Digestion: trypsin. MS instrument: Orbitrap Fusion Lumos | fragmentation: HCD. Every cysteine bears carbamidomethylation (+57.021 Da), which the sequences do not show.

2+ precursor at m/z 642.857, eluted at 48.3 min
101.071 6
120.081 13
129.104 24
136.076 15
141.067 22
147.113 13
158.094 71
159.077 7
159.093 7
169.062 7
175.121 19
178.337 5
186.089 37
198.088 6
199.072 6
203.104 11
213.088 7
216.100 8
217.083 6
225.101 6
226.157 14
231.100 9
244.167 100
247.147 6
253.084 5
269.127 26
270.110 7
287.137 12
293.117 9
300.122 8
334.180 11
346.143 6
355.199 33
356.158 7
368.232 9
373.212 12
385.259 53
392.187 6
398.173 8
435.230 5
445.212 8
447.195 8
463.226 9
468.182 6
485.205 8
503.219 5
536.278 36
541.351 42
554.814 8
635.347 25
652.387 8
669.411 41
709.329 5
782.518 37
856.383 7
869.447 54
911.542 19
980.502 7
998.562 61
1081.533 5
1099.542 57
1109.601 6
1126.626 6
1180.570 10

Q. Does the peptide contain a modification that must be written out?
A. No reportable modification.

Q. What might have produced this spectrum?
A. ASQSEIQGVPLR - 99%

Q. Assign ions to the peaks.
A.
- y1, 175.121
- y3, 385.259
- y5, 541.351
- y6, 669.411
- y8, 911.542
- y9, 998.562
- y10, 1126.626
- b2, 159.077
- b3, 287.137
- b5, 503.219
- y1-NH3, 158.094
- y3-NH3, 368.232
- y6-NH3, 652.387
- y10-NH3, 1109.601
- y10-H2O++, 554.814
- b2-H2O, 141.067
- b3-H2O, 269.127
- b3-NH3, 270.110
- b4-H2O, 356.158
- b5-H2O, 485.205
- imm(Q), 101.071

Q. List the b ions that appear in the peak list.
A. b2, b3 and b5.

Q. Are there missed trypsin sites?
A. None present.

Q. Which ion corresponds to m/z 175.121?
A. At m/z 175.121 the ion is y1, which denotes the last residue (R), charge 1+.